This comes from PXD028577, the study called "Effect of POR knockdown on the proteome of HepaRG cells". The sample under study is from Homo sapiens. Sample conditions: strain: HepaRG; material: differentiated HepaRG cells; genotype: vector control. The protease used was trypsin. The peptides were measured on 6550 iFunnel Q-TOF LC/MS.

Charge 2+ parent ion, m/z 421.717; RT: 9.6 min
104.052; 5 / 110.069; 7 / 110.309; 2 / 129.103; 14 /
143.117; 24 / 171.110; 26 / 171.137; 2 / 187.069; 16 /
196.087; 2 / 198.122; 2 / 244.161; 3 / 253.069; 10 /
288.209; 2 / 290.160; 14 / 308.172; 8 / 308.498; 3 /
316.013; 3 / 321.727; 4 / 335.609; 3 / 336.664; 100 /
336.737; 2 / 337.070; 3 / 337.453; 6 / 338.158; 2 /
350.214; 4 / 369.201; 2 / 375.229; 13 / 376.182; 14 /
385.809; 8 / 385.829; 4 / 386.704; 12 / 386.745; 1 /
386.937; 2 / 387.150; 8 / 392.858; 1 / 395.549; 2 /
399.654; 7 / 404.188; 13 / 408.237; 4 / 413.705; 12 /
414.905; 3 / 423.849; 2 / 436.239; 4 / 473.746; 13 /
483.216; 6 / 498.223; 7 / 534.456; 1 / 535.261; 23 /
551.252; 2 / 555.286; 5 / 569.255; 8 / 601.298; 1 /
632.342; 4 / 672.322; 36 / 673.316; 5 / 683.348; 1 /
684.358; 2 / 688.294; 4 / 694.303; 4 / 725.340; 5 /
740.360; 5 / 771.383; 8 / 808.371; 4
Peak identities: [(535.261, "y4"), (672.322, "y5 +H"), (336.664, "y5^2+"), (771.383, "y6 +V"), (171.110, "b2 +AV"), (308.172, "b3 +H"), (290.160, "b3-H2O"), (143.117, "a2"), (110.069, "immonium H")]
Assignment: AVHSWSR (70%); or other (30%)
Precursor neutral mass: 841.419 Da